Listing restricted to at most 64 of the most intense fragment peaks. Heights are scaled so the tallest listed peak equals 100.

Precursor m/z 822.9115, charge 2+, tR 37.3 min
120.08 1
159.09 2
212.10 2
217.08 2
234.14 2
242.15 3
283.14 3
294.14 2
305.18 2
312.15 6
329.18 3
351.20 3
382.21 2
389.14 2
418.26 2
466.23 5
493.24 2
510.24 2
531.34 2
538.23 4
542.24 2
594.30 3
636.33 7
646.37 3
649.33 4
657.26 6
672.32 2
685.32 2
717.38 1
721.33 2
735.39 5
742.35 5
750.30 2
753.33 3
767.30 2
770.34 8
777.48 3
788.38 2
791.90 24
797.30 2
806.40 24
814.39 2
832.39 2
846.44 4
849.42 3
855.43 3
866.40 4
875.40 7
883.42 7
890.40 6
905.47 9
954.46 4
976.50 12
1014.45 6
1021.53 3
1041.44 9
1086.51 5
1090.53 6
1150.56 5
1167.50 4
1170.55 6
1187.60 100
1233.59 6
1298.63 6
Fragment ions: {"y2 +SK": 234.14, "y3 +A": 305.18, "y4 +L": 418.26, "y5 +L": 531.34, "y6 +D": 646.37, "y7 +C[Carbamidomethyl]": 806.40, "y8 +V": 905.47, "y9 +A": 976.50, "y10 +N": 1090.53, "y11 +P": 1187.60, "y11++": 594.30, "b2 +ES": 217.08, "y7-H2O": 788.38, "y12-NH3": 1298.63, "y12-H2O++": 649.33, "b3-H2O": 312.15, "precursor-NH3++": 814.39, "int PN": 212.10, "int LQ": 242.15, "int PNA": 283.14, "int SLQ": 329.18, "int PNAV": 382.21, "int C[Carbamidomethyl]DL": 389.14, "int PNAVC[Carbamidomethyl]": 542.24, "int PNAVC[Carbamidomethyl]D": 657.26}
Best hit: ESLQPNAVC[Carbamidomethyl]DLLASK
Match probability: 99%
Modified residues: carbamidomethylation on C9; Precursor error: -6.3 ppm; Intensity explained: 55%; Backbone bonds with an ion: 11 of 14; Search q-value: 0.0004; Order not shown by the fragments: E1-S2, L3-Q4, S14-K15

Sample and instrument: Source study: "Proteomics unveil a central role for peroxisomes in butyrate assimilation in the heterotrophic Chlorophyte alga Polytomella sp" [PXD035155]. Origin (species): Polytomella sp. SAG 198.80. Enzyme used for proteolysis: trypsin. MS used: Q Exactive HF.